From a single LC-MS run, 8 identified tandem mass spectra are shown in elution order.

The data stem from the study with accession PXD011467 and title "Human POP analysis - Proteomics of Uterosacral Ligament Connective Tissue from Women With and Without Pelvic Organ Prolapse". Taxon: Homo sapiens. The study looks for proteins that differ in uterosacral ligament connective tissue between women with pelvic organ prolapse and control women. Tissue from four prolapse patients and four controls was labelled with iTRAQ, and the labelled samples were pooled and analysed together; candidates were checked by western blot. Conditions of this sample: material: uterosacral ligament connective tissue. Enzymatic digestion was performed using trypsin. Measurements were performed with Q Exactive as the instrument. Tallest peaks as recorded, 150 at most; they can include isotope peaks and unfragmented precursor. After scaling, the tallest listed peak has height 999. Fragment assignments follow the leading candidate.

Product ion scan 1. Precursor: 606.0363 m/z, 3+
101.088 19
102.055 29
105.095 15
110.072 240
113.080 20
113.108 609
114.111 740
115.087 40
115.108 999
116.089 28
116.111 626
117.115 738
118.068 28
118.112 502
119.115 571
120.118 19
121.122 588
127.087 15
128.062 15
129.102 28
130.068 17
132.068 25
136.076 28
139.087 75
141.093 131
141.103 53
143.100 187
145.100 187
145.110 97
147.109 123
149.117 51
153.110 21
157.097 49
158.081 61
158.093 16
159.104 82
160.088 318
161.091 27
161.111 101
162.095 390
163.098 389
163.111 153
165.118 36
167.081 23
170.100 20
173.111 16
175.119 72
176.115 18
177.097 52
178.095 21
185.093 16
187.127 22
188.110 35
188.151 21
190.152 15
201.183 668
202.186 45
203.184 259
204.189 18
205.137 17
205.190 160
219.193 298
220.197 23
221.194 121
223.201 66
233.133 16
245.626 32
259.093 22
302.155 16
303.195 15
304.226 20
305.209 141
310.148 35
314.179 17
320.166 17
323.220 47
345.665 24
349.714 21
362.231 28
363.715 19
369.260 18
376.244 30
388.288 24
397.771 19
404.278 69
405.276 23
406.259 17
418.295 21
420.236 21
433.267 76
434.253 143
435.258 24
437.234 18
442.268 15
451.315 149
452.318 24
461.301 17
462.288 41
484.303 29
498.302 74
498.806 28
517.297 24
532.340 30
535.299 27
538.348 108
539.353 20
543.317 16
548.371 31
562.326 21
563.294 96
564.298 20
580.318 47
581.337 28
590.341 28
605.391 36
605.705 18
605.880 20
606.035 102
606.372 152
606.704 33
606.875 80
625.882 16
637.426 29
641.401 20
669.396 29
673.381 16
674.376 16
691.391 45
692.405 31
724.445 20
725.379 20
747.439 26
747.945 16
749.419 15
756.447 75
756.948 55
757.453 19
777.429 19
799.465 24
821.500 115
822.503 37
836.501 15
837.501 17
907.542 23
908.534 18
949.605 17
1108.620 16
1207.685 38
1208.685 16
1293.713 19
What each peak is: 102.06 -> imm E; 113.11 -> reporter; 114.11 -> reporter; 115.11 -> reporter; 116.11 -> reporter; 117.12 -> reporter; 118.11 -> reporter; 119.12 -> reporter; 120.12 -> reporter; 121.12 -> reporter; 305.21 -> whole tag; 406.26 -> a1+; 434.25 -> b1+; 435.26 -> b1+ iso1; 451.32 -> y1+; 452.32 -> y1+ iso1; 498.30 -> b3++; 498.81 -> b3++ iso1; 535.30 -> a2+; 538.35 -> y2+; 539.35 -> y2+ iso1; 563.29 -> b2+; 564.30 -> b2+ iso1; 581.34 -> b5-H2O++; 590.34 -> b5++; 606.04 -> precursor+++; 606.37 -> precursor+++ iso1; 606.70 -> precursor+++ iso2; 724.45 -> y4+; 821.50 -> y5+; 822.50 -> y5+ iso1
ID: [iTRAQ8plex]-EEK[iTRAQ8plex]PSVSK[iTRAQ8plex]
Match probability: 0.90

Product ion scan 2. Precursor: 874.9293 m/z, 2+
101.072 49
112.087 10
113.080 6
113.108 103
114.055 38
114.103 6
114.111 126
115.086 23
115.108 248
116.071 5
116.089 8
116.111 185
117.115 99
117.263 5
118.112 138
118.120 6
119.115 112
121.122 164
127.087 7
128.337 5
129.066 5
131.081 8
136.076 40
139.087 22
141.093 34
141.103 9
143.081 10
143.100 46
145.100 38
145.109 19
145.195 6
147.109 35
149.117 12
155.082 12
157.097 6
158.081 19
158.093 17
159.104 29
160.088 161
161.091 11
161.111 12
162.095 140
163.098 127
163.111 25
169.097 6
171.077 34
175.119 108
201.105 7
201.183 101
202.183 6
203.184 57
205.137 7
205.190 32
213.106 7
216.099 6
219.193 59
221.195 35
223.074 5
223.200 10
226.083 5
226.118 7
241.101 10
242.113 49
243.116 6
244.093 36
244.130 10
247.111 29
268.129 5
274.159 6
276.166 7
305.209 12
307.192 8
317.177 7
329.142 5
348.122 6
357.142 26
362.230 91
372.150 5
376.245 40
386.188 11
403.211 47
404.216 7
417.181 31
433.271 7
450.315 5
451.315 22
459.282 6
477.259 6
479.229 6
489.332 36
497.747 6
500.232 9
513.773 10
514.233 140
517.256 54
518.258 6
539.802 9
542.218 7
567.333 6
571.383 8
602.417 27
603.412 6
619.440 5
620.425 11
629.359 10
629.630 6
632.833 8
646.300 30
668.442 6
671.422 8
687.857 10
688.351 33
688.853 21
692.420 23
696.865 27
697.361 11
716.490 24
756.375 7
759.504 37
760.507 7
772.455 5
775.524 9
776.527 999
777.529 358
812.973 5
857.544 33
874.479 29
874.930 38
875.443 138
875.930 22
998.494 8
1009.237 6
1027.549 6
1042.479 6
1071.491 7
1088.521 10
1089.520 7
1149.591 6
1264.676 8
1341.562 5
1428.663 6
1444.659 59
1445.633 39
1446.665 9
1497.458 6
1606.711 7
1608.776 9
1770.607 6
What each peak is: 101.07 -> imm Q; 112.09 -> imm R-NH3; 113.11 -> reporter; 114.10 -> reporter; 114.11 -> reporter; 115.11 -> reporter; 116.11 -> reporter; 117.12 -> reporter; 118.11 -> reporter; 118.12 -> reporter; 119.12 -> reporter; 121.12 -> reporter; 158.09 -> y1-NH3+; 175.12 -> y1+; 242.11 -> b2+; 243.12 -> b2+ iso1; 329.14 -> a3+; 357.14 -> b3+; 386.19 -> y3-NH3+; 403.21 -> y3+; 404.22 -> y3+ iso1; 500.23 -> y4-NH3+; 517.26 -> y4+; 518.26 -> y4+ iso1; 539.80 -> y6++; 542.22 -> b5+; 632.83 -> y8++; 646.30 -> y5+; 687.86 -> y9-H2O++; 688.35 -> y9-NH3++; 688.85 -> y9-NH3++ iso1; 696.87 -> y9++; 697.36 -> y9++ iso1; 874.93 -> precursor++; 1264.68 -> y8+
ID: [Acetyl]-AQDQGEK[iTRAQ8plex]ENPMR
Match probability: 0.90

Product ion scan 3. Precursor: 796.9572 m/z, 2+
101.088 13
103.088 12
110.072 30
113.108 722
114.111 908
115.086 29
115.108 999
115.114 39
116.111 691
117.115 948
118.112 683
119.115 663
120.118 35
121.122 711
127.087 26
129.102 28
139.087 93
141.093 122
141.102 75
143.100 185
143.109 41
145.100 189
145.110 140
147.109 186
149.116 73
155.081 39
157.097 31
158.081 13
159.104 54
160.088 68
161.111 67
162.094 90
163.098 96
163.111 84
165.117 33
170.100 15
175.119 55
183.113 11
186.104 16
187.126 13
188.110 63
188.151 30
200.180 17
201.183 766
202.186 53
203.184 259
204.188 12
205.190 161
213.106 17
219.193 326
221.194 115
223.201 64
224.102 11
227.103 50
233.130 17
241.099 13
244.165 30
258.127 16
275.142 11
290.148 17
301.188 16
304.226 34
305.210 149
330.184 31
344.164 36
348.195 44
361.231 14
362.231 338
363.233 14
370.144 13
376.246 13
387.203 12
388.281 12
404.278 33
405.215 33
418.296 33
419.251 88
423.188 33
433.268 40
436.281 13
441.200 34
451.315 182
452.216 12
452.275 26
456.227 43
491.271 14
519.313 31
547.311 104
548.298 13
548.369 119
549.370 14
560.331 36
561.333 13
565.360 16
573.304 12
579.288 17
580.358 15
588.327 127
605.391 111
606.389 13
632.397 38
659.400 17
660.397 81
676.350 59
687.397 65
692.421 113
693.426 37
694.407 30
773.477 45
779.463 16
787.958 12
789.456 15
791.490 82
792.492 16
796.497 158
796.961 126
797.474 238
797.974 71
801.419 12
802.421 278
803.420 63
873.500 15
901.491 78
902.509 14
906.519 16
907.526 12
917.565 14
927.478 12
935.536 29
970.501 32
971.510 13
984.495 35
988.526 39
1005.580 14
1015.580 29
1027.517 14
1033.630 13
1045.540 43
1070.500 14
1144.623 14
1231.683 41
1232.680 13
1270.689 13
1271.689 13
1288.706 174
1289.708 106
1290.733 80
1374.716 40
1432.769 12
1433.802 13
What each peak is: 113.11 -> reporter; 114.11 -> reporter; 115.11 -> reporter; 115.11 -> reporter; 116.11 -> reporter; 117.12 -> reporter; 118.11 -> reporter; 119.12 -> reporter; 120.12 -> reporter; 121.12 -> reporter; 305.21 -> whole tag; 362.23 -> b1+; 363.23 -> b1+ iso1; 441.20 -> int(PEVD); 451.32 -> y1+; 548.37 -> y2+; 549.37 -> y2+ iso1; 560.33 -> a3+; 561.33 -> a3+ iso1; 588.33 -> b3+; 605.39 -> y3+; 659.40 -> a4+; 687.40 -> b4+; 692.42 -> y4+; 693.43 -> y4+ iso1; 773.48 -> y5-H2O+; 787.96 -> precursor-H2O++; 791.49 -> y5+; 792.49 -> y5+ iso1; 796.96 -> precursor++; 802.42 -> b5+; 803.42 -> b5+ iso1; 873.50 -> a6+; 901.49 -> b6+; 906.52 -> y6+; 907.53 -> y6+ iso1; 970.50 -> b7-H2O+; 971.51 -> b7-H2O+ iso1; 988.53 -> b7+; 1005.58 -> y7+; 1045.54 -> b8+; 1231.68 -> y9+; 1232.68 -> y9+ iso1
ID: [iTRAQ8plex]-GPEVDVSGPK[iTRAQ8plex]
Match probability: 0.99

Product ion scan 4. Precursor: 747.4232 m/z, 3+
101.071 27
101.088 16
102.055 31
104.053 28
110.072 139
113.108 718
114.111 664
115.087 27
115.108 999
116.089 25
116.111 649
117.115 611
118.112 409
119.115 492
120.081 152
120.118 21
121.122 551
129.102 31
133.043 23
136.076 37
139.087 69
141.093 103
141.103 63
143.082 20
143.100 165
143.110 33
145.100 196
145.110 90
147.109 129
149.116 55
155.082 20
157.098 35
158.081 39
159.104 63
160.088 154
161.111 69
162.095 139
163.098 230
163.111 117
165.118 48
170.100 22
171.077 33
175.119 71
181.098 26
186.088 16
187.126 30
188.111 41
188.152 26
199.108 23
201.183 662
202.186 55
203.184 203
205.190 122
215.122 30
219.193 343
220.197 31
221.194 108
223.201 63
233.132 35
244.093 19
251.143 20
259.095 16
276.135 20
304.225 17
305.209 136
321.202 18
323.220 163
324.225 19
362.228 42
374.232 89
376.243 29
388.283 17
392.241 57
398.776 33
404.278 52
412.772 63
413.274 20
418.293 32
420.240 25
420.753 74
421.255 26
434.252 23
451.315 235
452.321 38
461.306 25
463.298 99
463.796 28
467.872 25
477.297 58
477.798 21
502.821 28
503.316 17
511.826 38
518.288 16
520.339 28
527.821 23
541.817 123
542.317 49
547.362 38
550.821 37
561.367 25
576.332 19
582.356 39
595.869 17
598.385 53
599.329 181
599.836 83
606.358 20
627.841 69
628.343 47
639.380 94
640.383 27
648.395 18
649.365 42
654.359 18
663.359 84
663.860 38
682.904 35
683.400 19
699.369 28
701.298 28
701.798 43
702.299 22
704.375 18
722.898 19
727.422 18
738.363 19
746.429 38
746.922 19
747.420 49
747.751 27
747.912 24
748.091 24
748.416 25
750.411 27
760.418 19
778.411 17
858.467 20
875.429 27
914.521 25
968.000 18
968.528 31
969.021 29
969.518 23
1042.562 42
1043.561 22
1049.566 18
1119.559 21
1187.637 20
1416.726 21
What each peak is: 102.06 -> imm E; 104.05 -> imm M; 113.11 -> reporter; 114.11 -> reporter; 115.11 -> reporter; 116.11 -> reporter; 117.12 -> reporter; 118.11 -> reporter; 119.12 -> reporter; 120.12 -> reporter; 121.12 -> reporter; 305.21 -> whole tag; 392.24 -> b1+; 412.77 -> b2++; 413.27 -> b2++ iso1; 451.32 -> y1+; 452.32 -> y1+ iso1; 461.31 -> b3++; 502.82 -> b4-H2O++; 503.32 -> b4-NH3++; 511.83 -> b4++; 561.37 -> b5++; 595.87 -> b6-H2O++; 598.39 -> y2+; 639.38 -> b7-H2O++; 648.40 -> b7++; 682.90 -> b8-H2O++; 683.40 -> b8-H2O++ iso1; 727.42 -> y3+; 858.47 -> y4+; 1119.56 -> y7+; 1416.73 -> y10+
ID: [iTRAQ8plex]-SK[iTRAQ8plex]PTVSSSMEFK[iTRAQ8plex]
Match probability: 0.90

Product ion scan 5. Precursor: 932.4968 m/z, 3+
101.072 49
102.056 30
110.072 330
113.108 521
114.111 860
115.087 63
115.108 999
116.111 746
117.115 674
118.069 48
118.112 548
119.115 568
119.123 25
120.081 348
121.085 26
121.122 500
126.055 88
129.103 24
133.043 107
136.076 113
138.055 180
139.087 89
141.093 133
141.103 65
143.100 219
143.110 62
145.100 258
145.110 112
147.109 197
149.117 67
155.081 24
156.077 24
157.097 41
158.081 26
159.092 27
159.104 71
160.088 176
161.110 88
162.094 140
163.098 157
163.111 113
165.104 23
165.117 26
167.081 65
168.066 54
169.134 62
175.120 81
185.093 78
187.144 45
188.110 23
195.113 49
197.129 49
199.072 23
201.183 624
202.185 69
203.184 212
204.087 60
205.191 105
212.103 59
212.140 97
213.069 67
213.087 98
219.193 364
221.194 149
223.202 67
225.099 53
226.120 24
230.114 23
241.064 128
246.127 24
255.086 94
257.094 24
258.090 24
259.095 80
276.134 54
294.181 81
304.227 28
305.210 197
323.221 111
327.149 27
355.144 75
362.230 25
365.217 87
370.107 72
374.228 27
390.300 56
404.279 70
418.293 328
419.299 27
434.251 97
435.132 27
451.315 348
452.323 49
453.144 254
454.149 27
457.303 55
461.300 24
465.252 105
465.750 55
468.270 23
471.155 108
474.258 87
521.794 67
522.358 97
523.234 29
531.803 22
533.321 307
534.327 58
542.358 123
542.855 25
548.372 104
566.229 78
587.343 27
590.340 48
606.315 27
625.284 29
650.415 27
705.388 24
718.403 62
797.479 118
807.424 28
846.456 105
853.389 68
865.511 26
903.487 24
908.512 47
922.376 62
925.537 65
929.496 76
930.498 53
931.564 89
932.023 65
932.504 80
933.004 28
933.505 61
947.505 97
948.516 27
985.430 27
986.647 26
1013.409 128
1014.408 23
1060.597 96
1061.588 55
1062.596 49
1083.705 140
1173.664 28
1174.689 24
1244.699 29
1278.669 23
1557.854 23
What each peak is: 101.07 -> imm Q; 102.06 -> imm E; 110.07 -> imm H; 113.11 -> reporter; 114.11 -> reporter; 115.11 -> reporter; 116.11 -> reporter; 117.12 -> reporter; 118.11 -> reporter; 119.12 -> reporter; 121.12 -> reporter; 133.04 -> imm C(cam); 305.21 -> whole tag; 390.30 -> a1+; 418.29 -> b1+; 419.30 -> b1+ iso1; 451.32 -> y1+; 522.36 -> y2+; 531.80 -> y6++; 533.32 -> b2+; 534.33 -> b2+ iso1; 590.34 -> b3+; 650.42 -> y3+; 718.40 -> b4+; 797.48 -> y4+; 846.46 -> b5+; 908.51 -> y5-NH3+; 925.54 -> y5+; 929.50 -> b6-H2O+; 930.50 -> b6-H2O+ iso1; 932.50 -> precursor+++; 947.51 -> b6+; 948.52 -> b6+ iso1; 1060.60 -> b7+; 1173.66 -> b8+; 1244.70 -> b9+; 1278.67 -> y8+
ID: [iTRAQ8plex]-IDGQQTIIAC[Carbamidomethyl]IESHQFQAK[iTRAQ8plex]
Match probability: 0.99

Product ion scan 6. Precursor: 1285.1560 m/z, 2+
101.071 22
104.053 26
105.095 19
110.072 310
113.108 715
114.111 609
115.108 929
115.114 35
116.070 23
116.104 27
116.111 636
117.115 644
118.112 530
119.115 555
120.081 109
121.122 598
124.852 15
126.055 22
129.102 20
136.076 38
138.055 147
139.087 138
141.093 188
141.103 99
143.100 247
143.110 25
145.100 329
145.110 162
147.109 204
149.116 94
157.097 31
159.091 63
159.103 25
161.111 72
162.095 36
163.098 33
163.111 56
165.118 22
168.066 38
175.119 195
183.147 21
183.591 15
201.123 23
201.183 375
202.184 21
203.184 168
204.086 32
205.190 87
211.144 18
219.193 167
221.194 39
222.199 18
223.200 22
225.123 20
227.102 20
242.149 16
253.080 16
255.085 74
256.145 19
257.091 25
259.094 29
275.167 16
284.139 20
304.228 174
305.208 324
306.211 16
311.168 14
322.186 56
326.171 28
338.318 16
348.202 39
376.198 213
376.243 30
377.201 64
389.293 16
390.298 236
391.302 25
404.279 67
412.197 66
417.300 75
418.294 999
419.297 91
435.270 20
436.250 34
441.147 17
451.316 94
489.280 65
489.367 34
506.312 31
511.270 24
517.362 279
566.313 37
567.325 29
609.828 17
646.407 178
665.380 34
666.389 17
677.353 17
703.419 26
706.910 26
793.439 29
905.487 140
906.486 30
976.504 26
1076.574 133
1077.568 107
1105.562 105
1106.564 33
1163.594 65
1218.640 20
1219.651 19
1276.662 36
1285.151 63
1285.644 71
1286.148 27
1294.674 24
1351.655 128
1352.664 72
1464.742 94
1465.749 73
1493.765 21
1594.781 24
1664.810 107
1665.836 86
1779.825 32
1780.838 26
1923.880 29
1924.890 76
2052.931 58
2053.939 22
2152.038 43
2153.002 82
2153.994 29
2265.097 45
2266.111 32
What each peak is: 101.07 -> imm Q; 104.05 -> imm M; 113.11 -> reporter; 114.11 -> reporter; 115.11 -> reporter; 115.11 -> reporter; 116.10 -> reporter; 116.11 -> reporter; 117.12 -> reporter; 118.11 -> reporter; 119.12 -> reporter; 121.12 -> reporter; 159.09 -> imm W; 175.12 -> y1+; 305.21 -> whole tag; 306.21 -> whole tag iso1; 322.19 -> y2+; 390.30 -> a1+; 391.30 -> a1+ iso1; 412.20 -> int(PWQ); 418.29 -> b1+; 419.30 -> b1+ iso1; 435.27 -> y3+; 489.37 -> a2+; 517.36 -> b2+; 566.31 -> y4+; 646.41 -> b3+; 665.38 -> y5+; 666.39 -> y5+ iso1; 703.42 -> b4+; 793.44 -> y6+; 905.49 -> b6+; 906.49 -> b6+ iso1; 976.50 -> b7+; 1076.57 -> y8+; 1077.57 -> a8+; 1105.56 -> b8+; 1106.56 -> b8+ iso1; 1163.59 -> y9+; 1218.64 -> b9+; 1219.65 -> b9+ iso1; 1276.66 -> precursor-NH3++; 1285.15 -> precursor++; 1285.64 -> precursor++ iso1; 1286.15 -> precursor++ iso2; 1351.66 -> y11+; 1352.66 -> y11+ iso1; 1464.74 -> y12+; 1465.75 -> a12+; 1493.77 -> b12+; 1664.81 -> y14+; 1779.83 -> y15+; 1780.84 -> y15+ iso1; 1923.88 -> y17+; 2052.93 -> y18+; 2053.94 -> y18+ iso1; 2152.04 -> y19+
ID: [iTRAQ8plex]-IVEGSDAEIGMSPWQVMLFR
Match probability: 0.99

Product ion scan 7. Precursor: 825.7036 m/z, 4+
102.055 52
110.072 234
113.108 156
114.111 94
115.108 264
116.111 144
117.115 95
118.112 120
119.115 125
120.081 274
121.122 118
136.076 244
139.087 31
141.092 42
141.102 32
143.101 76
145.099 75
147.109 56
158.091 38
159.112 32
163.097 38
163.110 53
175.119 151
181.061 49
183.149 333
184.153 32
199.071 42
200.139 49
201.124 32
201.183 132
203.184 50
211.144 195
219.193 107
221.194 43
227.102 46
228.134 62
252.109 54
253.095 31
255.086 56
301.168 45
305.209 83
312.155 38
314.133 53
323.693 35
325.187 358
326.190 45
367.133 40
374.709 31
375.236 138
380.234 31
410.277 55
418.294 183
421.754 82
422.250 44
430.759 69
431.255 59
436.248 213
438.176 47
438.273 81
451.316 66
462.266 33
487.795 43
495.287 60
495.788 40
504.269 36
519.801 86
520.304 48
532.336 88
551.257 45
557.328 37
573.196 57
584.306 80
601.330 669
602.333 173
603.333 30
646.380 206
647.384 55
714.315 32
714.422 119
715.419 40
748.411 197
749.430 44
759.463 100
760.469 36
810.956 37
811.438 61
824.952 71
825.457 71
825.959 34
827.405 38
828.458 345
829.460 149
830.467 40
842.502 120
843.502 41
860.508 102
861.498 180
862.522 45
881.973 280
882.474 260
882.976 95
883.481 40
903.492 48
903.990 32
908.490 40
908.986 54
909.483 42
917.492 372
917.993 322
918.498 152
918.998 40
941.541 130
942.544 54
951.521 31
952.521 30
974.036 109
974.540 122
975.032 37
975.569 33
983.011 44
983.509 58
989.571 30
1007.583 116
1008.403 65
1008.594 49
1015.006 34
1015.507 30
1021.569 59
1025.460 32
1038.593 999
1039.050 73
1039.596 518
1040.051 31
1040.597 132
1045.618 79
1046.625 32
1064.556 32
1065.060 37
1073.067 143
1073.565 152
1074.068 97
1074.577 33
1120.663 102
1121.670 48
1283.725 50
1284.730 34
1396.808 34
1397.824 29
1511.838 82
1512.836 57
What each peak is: 102.06 -> imm E; 110.07 -> imm H; 113.11 -> reporter; 114.11 -> reporter; 115.11 -> reporter; 116.11 -> reporter; 117.12 -> reporter; 118.11 -> reporter; 119.12 -> reporter; 121.12 -> reporter; 136.08 -> imm Y; 158.09 -> y1-NH3+; 175.12 -> y1+; 183.15 -> int(PL-CO); 184.15 -> int(PL-CO) iso1; 200.14 -> int(NL-CO); 201.12 -> int(SL); 211.14 -> int(PL); 227.10 -> int(PE); 228.13 -> int(NL); 252.11 -> int(HN); 253.10 -> int(DH); 301.17 -> y5++; 314.13 -> int(PES); 325.19 -> int(PLN); 326.19 -> int(PLN) iso1; 367.13 -> int(DHN); 375.24 -> y3+; 418.29 -> b1+; 438.27 -> int(PLNL); 462.27 -> y8-H2O++; 504.27 -> y4+; 519.80 -> y9++; 520.30 -> y9++ iso1; 532.34 -> b2+; 584.31 -> y5-NH3+; 601.33 -> y5+; 602.33 -> y5+ iso1; 603.33 -> y5+ iso2; 646.38 -> b3+; 647.38 -> b3+ iso1; 714.42 -> y6+; 715.42 -> y6+ iso1; 759.46 -> b4+; 760.47 -> b4+ iso1; 811.44 -> y7-NH3+; 828.46 -> y7+; 829.46 -> y7+ iso1; 830.47 -> y7+ iso2; 842.50 -> b5-H2O+; 843.50 -> b5-H2O+ iso1; 860.51 -> b5+; 881.97 -> b12++; 882.47 -> b12++ iso1; 882.98 -> b12++ iso2; 883.48 -> b12++ iso3; 908.49 -> b13-H2O++; 908.99 -> b13-NH3++; 909.48 -> b13-NH3++ iso1; 917.49 -> b13++; 917.99 -> b13++ iso1; 918.50 -> b13++ iso2; 919.00 -> b13++ iso3; 941.54 -> y8+; 942.54 -> y8+ iso1; 974.04 -> b14++; 974.54 -> b14++ iso1; 989.57 -> b6-H2O+; 1007.58 -> b6+; 1008.59 -> b6+ iso1; 1021.57 -> y9-NH3+; 1038.59 -> y9+; 1039.60 -> y9+ iso1; 1040.60 -> y9+ iso2; 1073.07 -> b16-H2O++; 1073.57 -> b16-H2O++ iso1; 1074.07 -> b16-H2O++ iso2; 1074.58 -> b16-H2O++ iso3; 1120.66 -> b7+; 1121.67 -> b7+ iso1; 1283.73 -> b8+; 1284.73 -> b8+ iso1; 1396.81 -> b9+; 1511.84 -> b10+; 1512.84 -> b10+ iso1
ID: [iTRAQ8plex]-LNNLTFLYLDHNALESVPLNLPESLR
Match probability: 0.99

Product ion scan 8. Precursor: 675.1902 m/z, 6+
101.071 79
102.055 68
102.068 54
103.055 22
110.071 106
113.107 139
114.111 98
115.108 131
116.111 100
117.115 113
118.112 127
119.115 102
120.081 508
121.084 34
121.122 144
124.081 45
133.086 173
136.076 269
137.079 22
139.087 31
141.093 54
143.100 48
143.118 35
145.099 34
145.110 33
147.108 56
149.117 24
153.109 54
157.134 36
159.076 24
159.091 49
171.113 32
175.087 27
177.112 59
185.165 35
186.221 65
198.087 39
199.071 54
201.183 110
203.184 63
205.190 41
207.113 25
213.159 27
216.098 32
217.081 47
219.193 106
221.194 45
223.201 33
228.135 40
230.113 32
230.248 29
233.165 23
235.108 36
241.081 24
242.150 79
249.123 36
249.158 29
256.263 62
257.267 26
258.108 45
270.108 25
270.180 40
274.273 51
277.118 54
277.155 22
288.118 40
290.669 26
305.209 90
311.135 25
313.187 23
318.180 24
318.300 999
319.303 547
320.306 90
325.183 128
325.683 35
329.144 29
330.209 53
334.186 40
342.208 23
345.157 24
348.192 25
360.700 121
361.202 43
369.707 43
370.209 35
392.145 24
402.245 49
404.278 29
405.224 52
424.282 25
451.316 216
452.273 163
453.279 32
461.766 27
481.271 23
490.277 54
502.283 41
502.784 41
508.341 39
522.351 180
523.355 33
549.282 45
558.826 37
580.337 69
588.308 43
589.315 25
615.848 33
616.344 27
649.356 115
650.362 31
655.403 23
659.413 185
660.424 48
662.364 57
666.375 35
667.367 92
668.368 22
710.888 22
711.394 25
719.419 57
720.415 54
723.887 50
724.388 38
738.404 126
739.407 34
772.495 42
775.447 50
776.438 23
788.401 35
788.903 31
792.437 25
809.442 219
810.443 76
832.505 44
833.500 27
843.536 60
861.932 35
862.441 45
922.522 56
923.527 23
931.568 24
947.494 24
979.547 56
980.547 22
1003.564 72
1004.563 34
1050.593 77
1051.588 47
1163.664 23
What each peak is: 101.07 -> imm Q; 102.06 -> imm E; 110.07 -> imm H; 113.11 -> reporter; 114.11 -> reporter; 115.11 -> reporter; 116.11 -> reporter; 117.12 -> reporter; 118.11 -> reporter; 119.12 -> reporter; 121.12 -> reporter; 136.08 -> imm Y; 137.08 -> imm Y iso1; 230.11 -> int(SAA); 242.15 -> int(AIG); 270.11 -> int(EAS-H2O); 270.18 -> int(LVG); 288.12 -> int(EAS); 305.21 -> whole tag; 311.14 -> int(QEA-H2O); 313.19 -> int(ALQ); 318.18 -> int(GLF); 329.14 -> int(QEA); 330.21 -> y3++; 345.16 -> int(LC[Carbamidomethyl]A); 348.19 -> int(AYL); 370.21 -> int(GALQ); 392.15 -> int(FED); 424.28 -> a1+; 451.32 -> y1+; 452.27 -> b1+; 453.28 -> b1+ iso1; 502.28 -> y6++; 502.78 -> y6++ iso1; 522.35 -> y2+; 523.36 -> y2+ iso1; 558.83 -> y7++; 580.34 -> b2+; 615.85 -> y8++; 649.36 -> b3-H2O+; 650.36 -> b3-H2O+ iso1; 659.41 -> y3+; 666.38 -> y9++; 667.37 -> b3+; 668.37 -> b3+ iso1; 723.89 -> y10++; 724.39 -> y10++ iso1; 738.40 -> b4+; 739.41 -> b4+ iso1; 772.50 -> y4+; 788.40 -> y11++; 788.90 -> y11++ iso1; 809.44 -> b5+; 810.44 -> b5+ iso1; 843.54 -> y5+; 861.93 -> y12++; 922.52 -> b6+; 923.53 -> b6+ iso1; 979.55 -> b7+; 980.55 -> b7+ iso1; 1003.56 -> y6+; 1004.56 -> y6+ iso1; 1050.59 -> b8+; 1051.59 -> b8+ iso1; 1163.66 -> b9+
ID: [iTRAQ8plex]-FQSAAIGALQEASEAYLVGLFEDTNLC[Carbamidomethyl]AIHAK[iTRAQ8plex]
Match probability: 0.99